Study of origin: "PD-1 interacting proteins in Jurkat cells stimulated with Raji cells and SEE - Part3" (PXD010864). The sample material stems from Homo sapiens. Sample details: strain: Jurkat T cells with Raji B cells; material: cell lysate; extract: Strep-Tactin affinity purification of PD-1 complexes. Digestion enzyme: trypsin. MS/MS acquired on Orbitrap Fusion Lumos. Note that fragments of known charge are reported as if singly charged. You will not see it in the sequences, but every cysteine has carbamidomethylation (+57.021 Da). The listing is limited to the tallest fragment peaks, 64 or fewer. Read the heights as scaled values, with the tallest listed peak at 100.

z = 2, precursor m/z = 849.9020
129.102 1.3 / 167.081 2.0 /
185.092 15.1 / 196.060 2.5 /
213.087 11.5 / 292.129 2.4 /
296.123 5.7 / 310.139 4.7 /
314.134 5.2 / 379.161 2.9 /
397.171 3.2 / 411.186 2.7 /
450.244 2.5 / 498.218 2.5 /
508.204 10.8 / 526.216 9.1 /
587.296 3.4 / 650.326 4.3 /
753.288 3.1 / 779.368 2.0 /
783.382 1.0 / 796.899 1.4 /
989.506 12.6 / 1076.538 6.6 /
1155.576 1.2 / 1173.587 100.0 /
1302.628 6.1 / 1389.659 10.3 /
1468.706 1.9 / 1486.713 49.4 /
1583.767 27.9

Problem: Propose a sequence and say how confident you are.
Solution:
#1 DPPSEPSPLEAEFQR 0.99

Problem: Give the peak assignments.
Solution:
y3: 450.244
y5: 650.326
y6: 779.368
y8: 989.506
y9: 1076.538
y10: 1173.587
y10^2: 587.296
y11: 1302.628
y12: 1389.659
y13: 1486.713
y14: 1583.767
b2: 213.087
b3: 310.139
b4: 397.171
b5: 526.216
y10-H2O: 1155.576
y13-H2O: 1468.706
y14-H2O^2: 783.382
b3-H2O: 292.129
b4-H2O: 379.161
b5-H2O: 508.204
a2: 185.092
a5: 498.218
PSE-H2O internal: 296.123
PSE internal: 314.134
PPSE internal: 411.186

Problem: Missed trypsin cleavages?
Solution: Missed cleavages: none.

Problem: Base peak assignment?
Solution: The identity of the m/z 1173.587 peak is y10: the last 10 residues (PSPLEAEFQR), charge 1+.

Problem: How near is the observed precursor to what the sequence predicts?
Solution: m/z (calc) = 849.9021; error = -0.1 ppm.

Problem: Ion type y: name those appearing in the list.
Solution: y3, y5, y6, y8, y9, y10, y11, y12, y13 and y14.